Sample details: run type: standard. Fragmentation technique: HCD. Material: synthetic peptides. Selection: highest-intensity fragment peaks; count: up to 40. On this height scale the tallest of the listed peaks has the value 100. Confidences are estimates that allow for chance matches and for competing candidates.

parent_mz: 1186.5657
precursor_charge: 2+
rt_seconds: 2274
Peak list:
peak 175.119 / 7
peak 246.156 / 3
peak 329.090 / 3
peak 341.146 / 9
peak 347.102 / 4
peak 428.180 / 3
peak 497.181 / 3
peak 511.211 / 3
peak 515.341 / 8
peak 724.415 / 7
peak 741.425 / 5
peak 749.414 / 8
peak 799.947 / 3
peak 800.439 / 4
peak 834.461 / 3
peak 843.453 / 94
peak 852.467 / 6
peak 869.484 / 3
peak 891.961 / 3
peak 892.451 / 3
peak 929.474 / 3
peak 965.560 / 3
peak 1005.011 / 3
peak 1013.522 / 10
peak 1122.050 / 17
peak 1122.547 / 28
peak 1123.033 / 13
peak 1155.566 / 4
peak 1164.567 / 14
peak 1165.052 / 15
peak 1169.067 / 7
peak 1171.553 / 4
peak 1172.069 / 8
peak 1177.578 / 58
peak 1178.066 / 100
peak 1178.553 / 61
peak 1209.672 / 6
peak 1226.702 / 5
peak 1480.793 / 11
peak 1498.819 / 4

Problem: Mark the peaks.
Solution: 175.12 = y1; 246.16 = y2; 515.34 = y4; 1226.70 = y11; 749.41 = y14²⁺; 843.45 = y16²⁺; 929.47 = y18²⁺; 1013.52 = y20²⁺; 1122.05 = y22²⁺; 347.10 = b3; 724.42 = y6-NH3; 852.47 = y8-NH3; 965.56 = y9-NH3; 1209.67 = y11-NH3; 1480.79 = y14-NH3; 891.96 = y17-H2O²⁺; 892.45 = y17-NH3²⁺; 1005.01 = y20-NH3²⁺; 329.09 = b3-H2O; 497.18 = b5-H2O; 1178.07 = p-NH3²⁺; 341.15 = PAGD internal; 428.18 = PAGDS internal; 1122.55 = y22²⁺ 13C

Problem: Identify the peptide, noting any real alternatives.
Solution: EGC[Carbamidomethyl]PAGDSTPSSPFLGAPELRAR, probability 99%

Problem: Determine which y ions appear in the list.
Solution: y1, y2, y4, y11, y14, y16, y18, y20 and y22.